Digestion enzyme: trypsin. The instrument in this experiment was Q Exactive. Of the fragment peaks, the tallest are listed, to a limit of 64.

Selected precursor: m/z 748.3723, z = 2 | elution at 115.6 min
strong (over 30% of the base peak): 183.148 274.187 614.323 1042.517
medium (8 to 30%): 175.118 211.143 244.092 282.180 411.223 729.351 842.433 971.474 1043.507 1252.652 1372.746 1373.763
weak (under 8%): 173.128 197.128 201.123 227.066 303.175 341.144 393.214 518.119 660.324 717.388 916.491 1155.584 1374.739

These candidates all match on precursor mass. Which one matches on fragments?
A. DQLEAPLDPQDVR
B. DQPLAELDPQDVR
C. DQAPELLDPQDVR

Answer: B
The number of matched b and y ions is 7 for A, 10 for B and 7 for C.

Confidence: 99%
Fragment matches: 175.118 y(1), 183.148 internal PL-CO, 211.143 internal PL, 227.066 b(2)-NH3, 244.092 b(2), 274.187 y(2), 282.180 internal PLA, 341.144 b(3), 411.223 internal PLAE, 614.323 y(5), 729.351 y(6), 842.433 y(7), 971.474 y(8), 1042.517 y(9), 1252.652 y(11)